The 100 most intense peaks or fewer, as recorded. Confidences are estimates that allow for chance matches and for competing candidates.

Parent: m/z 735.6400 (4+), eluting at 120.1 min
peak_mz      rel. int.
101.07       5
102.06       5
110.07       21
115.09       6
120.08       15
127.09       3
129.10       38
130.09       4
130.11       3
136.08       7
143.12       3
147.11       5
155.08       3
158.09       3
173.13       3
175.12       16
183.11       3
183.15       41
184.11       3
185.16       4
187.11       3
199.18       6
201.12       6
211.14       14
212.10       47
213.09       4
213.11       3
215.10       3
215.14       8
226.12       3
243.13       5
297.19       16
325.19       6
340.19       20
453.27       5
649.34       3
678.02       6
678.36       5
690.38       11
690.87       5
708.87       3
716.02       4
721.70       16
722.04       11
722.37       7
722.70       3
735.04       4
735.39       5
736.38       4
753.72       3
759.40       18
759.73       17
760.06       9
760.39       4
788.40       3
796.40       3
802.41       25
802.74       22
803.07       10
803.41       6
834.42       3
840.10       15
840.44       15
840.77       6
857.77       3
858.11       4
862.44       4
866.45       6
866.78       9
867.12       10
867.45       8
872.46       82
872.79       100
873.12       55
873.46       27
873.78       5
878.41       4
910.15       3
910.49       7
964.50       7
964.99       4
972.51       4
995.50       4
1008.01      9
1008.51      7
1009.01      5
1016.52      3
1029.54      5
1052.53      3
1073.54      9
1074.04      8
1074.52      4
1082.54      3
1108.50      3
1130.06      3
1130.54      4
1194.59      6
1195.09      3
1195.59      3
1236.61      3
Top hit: GGPLPLEIMSGGGTHRPPRGPPSTSLGASR
Certainty: probable
Mods: none
Elemental formula: C125H207N41O39S
Monoisotopic mass: 2938.5196 Da
Mass error: +3.9 ppm
Explained intensity: 77%
Species: Homo sapiens
Measured neutral mass: 2938.531 Da
Order not fixed by the main ion series: G1-P3, S10-R16, P17-R19, P21-S29
Marked peaks: 102.06 = immonium E; 110.07 = immonium H; 127.09 = internal GP-CO; 155.08 = internal GP; 158.09 = y(1)-NH3+; 173.13 = internal SL-CO; 175.12 = y(1)+; 183.11 = internal SL-H2O; 183.15 = internal PL-CO; 184.11 = a(3)+; 201.12 = internal SL; 211.14 = internal PL; 212.10 = b(3)+; 213.11 = b(3)+ isotope; 215.14 = internal LE-CO; 243.13 = internal LE; 297.19 = a(4)+; 325.19 = b(4)+; 340.19 = internal PLE; 453.27 = internal LPLE; 678.02 = y(21)+++; 678.36 = y(21)+++ isotope; 690.38 = y(14)++; 721.70 = y(22)+++; 722.04 = y(22)+++ isotope; 722.37 = y(22)+++ 2nd isotope; 722.70 = y(22)+++ 3rd isotope; 759.40 = y(23)+++; 759.73 = y(23)+++ isotope; 760.06 = y(23)+++ 2nd isotope; 760.39 = y(23)+++ 3rd isotope; 802.41 = y(24)+++; 802.74 = y(24)+++ isotope; 803.07 = y(24)+++ 2nd isotope; 803.41 = y(24)+++ 3rd isotope; 840.10 = y(25)+++; 840.44 = y(25)+++ isotope; 840.77 = y(25)+++ 2nd isotope; 872.46 = y(26)+++; 872.79 = y(26)+++ isotope; 873.12 = y(26)+++ 2nd isotope; 873.46 = y(26)+++ 3rd isotope; 910.15 = y(27)+++; 964.50 = y(20)-NH3++; 972.51 = y(10)+; 1008.01 = y(21)-NH3++; 1008.51 = y(21)-NH3++ isotope; 1009.01 = y(21)-NH3++ 2nd isotope; 1016.52 = y(21)++; 1029.54 = y(11)+; 1073.54 = y(22)-NH3++; 1074.04 = y(22)-NH3++ isotope; 1130.06 = y(23)-NH3++; 1194.59 = y(24)-NH3++; 1195.09 = y(24)-NH3++ isotope; 1195.59 = y(24)-NH3++ 2nd isotope

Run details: Species sampled: Homo sapiens. Sample details: material: peripheral blood mononuclear cells; treatment: inflammatory stimulation; extract: cytoplasmic protein fraction; method: Q Exactive, shotgun LC-MS/MS. Protease for the digest: trypsin. Precursors were fragmented using HCD.